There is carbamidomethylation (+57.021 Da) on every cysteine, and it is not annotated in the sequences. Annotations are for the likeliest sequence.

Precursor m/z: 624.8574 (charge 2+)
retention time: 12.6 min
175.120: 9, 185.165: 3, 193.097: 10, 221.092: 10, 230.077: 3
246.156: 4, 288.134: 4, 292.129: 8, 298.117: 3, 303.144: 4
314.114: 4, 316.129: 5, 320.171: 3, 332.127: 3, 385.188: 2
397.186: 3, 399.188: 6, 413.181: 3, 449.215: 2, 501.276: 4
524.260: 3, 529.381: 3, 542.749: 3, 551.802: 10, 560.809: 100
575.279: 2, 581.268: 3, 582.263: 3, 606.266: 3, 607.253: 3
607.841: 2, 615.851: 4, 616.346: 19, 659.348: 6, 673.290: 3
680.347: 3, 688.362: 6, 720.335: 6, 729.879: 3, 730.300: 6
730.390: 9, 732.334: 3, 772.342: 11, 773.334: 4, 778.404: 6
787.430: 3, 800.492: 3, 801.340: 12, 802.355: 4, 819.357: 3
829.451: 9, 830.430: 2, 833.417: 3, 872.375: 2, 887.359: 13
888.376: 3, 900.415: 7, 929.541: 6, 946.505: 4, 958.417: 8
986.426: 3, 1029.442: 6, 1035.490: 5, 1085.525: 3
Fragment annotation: 303.144 b2-NH3, 320.171 b2, 449.215 b3, 529.381 y4, 551.802 b9 2+, 615.851 parent-H2O 2+, 616.346 parent-NH3 2+, 720.335 b6, 800.492 y7, 833.417 b7, 929.541 y8, 946.505 b8
Potential peptides:
* YREAAEIIRK | 98%
Formula: C55H93N17O16; Matched intensity: 17%; Bond coverage: 6 of 9; Precursor neutral mass: 1247.700 Da

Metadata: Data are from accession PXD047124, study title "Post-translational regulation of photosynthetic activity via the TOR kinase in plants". The sample under study is from Nicotiana benthamiana. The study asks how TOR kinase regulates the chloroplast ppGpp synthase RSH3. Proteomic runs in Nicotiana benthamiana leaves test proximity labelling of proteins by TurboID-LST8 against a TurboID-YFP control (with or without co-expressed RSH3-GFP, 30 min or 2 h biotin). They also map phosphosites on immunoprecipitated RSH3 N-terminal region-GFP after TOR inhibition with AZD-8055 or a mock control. Recorded for this sample: material: leaf; treatment: AZD-8055 (TOR inhibitor); dose: 10 µM. Protein cleavage by trypsin. Acquired on Q Exactive with HCD.